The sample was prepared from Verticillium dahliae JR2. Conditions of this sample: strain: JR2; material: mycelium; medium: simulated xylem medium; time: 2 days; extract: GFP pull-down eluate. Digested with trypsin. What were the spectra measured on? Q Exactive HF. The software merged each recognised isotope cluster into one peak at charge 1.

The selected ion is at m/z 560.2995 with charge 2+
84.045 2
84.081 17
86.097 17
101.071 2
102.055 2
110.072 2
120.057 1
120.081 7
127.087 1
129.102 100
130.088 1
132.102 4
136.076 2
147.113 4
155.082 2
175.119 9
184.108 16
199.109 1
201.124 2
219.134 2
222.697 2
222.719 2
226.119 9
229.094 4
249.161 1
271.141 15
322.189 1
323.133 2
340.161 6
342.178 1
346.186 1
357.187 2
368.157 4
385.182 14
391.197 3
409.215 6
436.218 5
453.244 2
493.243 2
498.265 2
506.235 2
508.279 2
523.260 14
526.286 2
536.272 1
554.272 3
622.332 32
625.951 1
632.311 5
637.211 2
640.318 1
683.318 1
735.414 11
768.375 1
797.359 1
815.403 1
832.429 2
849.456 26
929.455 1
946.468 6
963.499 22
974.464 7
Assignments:
| m/z | ion |
|---|---|
| 175.119 | y1 +R |
| 322.189 | y2 +F |
| 409.215 | y3 +S |
| 523.260 | y4 +N |
| 622.332 | y5 +V |
| 735.414 | y6 +I |
| 849.456 | y7 +N |
| 963.499 | y8 +N |
| 271.141 | b2 +(+57.02)-VN |
| 385.182 | b3 +N |
| 498.265 | b4 +I |
| 506.235 | y4-NH3 |
| 832.429 | y7-NH3 |
| 946.468 | y8-NH3 |
| 368.157 | b3-NH3 |
| 129.102 | a1 |
| 357.187 | a3 |
| 229.094 | internal NN |
| 342.178 | internal NNI |
| 86.097 | L/I immonium |
| 120.081 | F immonium |
Candidates, best first:
1) (+57.02)-VNNIVNSFR 0.85
Mods: carbamidomethylation on the N-terminus
Molecular formula: C48H78N16O15
Calculated mass: 1118.5833 Da
Share of listed intensity explained: 71%
Cleavages seen: 8 of 8
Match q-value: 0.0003
Source protein: Translationally-controlled tumor protein homolog (BJF96_g3168, A0A2J8C9B1)
Organism: Verticillium dahliae
Measured neutral mass: 1118.584 Da